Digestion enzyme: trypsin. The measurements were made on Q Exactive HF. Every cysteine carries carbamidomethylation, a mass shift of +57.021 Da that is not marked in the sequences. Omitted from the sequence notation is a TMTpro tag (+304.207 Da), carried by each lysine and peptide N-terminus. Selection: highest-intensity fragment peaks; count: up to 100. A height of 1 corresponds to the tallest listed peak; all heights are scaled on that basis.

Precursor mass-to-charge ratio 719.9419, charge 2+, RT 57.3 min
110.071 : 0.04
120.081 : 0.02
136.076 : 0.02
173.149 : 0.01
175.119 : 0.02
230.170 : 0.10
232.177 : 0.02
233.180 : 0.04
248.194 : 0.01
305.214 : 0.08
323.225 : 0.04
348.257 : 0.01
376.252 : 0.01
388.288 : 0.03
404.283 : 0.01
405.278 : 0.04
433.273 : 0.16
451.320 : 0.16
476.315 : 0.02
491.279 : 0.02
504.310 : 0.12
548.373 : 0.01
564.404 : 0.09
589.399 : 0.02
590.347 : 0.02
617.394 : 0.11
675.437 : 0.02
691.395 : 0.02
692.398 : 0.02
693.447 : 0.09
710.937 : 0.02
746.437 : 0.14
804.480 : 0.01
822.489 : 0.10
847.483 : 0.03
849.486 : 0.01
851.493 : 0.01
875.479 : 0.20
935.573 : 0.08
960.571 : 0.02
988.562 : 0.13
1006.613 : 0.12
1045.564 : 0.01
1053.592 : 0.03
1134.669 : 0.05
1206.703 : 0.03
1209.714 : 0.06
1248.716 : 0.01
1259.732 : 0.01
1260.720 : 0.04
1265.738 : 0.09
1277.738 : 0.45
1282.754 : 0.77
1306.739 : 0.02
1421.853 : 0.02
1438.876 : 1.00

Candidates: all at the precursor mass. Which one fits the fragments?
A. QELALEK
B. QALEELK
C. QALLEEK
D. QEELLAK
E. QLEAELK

Result: B, QALEELK. The b and y ion matches total 6 for A, 12 for B, 8 for C, 4 for D and 8 for E.

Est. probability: 99%
Ions assigned: parent at 1438.876, b5 at 875.479, y1 at 451.320, b1 at 433.273, b4 at 746.437, b6 at 988.562, b2 at 504.310, y6 at 1006.613, b3 at 617.394, y4 at 822.489, y3 at 693.447, y2 at 564.404, intact tag at 305.214, y5 at 935.573, a1 at 405.278, a5 at 847.483, parent-H2O²⁺ at 710.937, a3 at 589.399, a2 at 476.315, y3-H2O at 675.437, a6 at 960.571, y4-H2O at 804.480